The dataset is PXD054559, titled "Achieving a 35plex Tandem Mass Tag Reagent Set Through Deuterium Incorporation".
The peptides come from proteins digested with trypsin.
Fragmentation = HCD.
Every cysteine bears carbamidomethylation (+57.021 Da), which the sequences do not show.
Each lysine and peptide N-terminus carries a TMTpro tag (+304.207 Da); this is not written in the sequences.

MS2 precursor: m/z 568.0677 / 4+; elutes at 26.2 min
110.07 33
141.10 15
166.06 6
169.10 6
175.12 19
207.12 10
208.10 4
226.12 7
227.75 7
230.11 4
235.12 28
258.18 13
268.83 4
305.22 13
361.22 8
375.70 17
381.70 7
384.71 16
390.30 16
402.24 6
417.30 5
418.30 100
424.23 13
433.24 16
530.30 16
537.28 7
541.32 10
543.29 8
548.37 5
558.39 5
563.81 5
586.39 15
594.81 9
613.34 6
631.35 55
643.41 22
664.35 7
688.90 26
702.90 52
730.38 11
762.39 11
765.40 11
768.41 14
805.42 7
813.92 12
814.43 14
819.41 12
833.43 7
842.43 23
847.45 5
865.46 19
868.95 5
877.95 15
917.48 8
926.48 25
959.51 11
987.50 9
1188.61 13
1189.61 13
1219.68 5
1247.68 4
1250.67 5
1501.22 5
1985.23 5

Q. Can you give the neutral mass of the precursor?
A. The expression (m/z − 1.00728) × 4 evaluates to 2268.242 Da.

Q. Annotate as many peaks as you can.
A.
m/z 418.30: b1
m/z 631.35: y5
m/z 702.90: b11(2+)
m/z 110.07: immonium H
m/z 235.12: int PH
m/z 926.48: y17(2+)
m/z 842.43: y15(2+)
m/z 643.41: b4
m/z 865.46: y7
m/z 175.12: y1
m/z 375.70: y6-18(2+)
m/z 530.30: y4
m/z 433.24: y7(2+)
m/z 384.71: y6(2+)
m/z 390.30: a1
m/z 877.95: y16(2+)
m/z 141.10: int PA-28
m/z 586.39: b3
m/z 768.41: y6
m/z 814.43: y14(2+) iso1
m/z 1189.61: y10 iso1
m/z 305.22: cleaved tag
m/z 1188.61: y10
m/z 424.23: y7-18(2+)
m/z 813.92: y14(2+)
m/z 765.40: y13(2+)
m/z 541.32: b8(2+)
m/z 207.12: int PH-28
m/z 594.81: y10(2+)
m/z 917.48: y17-18(2+)
m/z 226.12: int PAG
m/z 537.28: y9-18(2+)
m/z 833.43: y15-18(2+)
m/z 805.42: y14-17(2+)
m/z 664.35: y11-17(2+)
m/z 613.34: y5-18
m/z 402.24: y3
m/z 169.10: int PA
m/z 563.81: prec-17(4+)
m/z 558.39: a3
m/z 847.45: y7-18
m/z 868.95: y16-18(2+)
m/z 230.11: int TQ

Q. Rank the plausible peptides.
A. LPAGPANRPPEPHTQVQR
Est. probability: 99%
Close rivals: none close